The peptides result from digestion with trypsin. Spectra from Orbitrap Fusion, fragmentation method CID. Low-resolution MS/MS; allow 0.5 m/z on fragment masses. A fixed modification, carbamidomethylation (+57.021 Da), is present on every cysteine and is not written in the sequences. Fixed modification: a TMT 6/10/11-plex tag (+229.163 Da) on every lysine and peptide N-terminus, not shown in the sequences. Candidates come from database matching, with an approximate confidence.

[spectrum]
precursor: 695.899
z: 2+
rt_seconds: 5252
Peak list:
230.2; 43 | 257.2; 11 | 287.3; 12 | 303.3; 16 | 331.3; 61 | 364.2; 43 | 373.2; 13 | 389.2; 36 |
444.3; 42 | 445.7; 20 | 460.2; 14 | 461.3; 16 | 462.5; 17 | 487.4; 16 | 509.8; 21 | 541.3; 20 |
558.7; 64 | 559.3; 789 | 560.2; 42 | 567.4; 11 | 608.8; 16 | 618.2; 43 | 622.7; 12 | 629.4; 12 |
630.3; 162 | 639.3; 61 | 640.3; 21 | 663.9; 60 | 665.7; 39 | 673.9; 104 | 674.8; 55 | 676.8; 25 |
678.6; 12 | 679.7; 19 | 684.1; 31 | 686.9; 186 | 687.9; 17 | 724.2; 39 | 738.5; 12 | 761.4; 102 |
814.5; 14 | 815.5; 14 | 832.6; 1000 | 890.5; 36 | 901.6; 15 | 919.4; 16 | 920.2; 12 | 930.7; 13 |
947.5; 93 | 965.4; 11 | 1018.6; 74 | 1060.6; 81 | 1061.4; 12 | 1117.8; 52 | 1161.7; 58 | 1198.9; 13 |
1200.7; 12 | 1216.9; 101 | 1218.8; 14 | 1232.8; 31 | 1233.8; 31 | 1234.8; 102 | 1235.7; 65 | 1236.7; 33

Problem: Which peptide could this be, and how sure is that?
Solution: TLDAPYQVVR, 0.99

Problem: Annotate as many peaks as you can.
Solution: {"y3": 373.2, "y6": 761.4, "y7": 832.6, "y8": 947.5, "y9": 1060.6, "b1": 331.3, "b2": 444.3, "b3": 559.3, "b4": 630.3, "b6": 890.5, "b7": 1018.6, "b8": 1117.8, "b9": 1216.9, "p-H2O++": 686.9, "b3 13C": 560.2, "y9 13C": 1061.4}